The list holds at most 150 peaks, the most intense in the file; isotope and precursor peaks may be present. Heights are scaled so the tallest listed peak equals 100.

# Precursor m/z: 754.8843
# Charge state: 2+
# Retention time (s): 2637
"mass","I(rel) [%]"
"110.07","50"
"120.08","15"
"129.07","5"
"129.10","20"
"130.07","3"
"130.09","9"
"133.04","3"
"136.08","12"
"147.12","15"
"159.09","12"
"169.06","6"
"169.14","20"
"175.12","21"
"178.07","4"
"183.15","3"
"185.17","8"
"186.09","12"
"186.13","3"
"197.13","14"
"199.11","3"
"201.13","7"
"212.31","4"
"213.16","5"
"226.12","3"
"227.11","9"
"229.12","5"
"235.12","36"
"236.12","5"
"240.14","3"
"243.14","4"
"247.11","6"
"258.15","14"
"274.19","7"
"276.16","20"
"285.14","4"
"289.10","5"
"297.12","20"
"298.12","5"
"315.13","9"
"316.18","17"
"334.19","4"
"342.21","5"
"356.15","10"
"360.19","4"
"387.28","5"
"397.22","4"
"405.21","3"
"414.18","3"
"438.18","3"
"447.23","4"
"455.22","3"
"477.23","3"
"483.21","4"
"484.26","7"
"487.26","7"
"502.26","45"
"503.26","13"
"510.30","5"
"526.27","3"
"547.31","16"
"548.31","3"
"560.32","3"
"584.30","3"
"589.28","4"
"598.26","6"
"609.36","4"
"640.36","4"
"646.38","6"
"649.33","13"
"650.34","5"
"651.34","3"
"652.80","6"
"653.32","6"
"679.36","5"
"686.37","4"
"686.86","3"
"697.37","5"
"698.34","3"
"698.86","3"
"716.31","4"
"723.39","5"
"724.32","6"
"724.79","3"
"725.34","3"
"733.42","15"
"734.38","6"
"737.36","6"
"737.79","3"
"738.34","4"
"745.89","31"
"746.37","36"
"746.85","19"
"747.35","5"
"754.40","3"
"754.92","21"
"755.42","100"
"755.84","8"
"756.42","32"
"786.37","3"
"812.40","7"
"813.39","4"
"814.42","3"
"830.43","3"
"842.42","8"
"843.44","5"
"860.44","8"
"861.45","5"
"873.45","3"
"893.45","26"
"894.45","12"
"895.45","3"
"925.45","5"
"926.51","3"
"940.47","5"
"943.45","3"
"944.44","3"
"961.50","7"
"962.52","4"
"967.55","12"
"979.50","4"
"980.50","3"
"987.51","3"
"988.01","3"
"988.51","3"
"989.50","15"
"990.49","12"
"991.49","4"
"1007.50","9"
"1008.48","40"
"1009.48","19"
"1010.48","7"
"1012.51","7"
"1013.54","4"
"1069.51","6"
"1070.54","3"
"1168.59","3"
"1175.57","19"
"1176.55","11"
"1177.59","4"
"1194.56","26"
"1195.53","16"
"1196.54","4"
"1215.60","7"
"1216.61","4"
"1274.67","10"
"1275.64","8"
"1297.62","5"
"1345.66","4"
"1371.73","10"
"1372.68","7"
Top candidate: HPVYSLYFPEEK
Reliability: firm
Elemental formula: C73H101N15O20
Calculated mass: 1507.7347 Da
Error: +12.8 ppm
Share of listed intensity explained: 36%
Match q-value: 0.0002
From protein: Translocation protein SEC63 homolog (SEC63, Q9UGP8)
Position in protein: 636-647
Protein's organism: Homo sapiens
Peak identities: 110.07: immonium H; 502.26: y4; 746.37: prec-NH3++; 235.12: b2; 745.89: prec-H2O++; 129.10: y1-H2O; 276.16: y2; 1175.57: y9; 316.18: b3-H2O; 120.08: immonium F; 147.12: y1; 989.50: b8-H2O; 258.15: y2-H2O; 649.33: y5; 503.26: y4 13C; 136.08: immonium Y; 1274.67: y10; 356.15: internal PEE; 1007.50: b8; 130.09: y1-NH3; 842.42: b7-H2O; 860.44: b7; 1215.60: b10-H2O; 812.40: y6; 1012.51: y8; 650.34: y5 13C; 861.45: b7 13C; 697.37: b6; 679.36: b6-H2O; 236.12: b2 13C; 813.39: y6 13C; 1216.61: b10-H2O 13C; 334.19: b3; 360.19: internal PVY; 447.23: internal PVYS; 651.34: y5 13C2; 584.30: b5

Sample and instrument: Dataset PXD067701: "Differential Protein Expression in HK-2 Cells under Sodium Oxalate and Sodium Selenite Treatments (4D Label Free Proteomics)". Biological source: Homo sapiens. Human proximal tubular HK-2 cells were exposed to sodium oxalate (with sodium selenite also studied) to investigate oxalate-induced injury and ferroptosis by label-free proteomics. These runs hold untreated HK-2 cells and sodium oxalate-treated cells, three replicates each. Conditions of this sample: strain: HK-2; material: cells; treatment: sodium oxalate. The protein sample was treated with trypsin for digestion. Mass spectrometer Q Exactive, fragmentation HCD.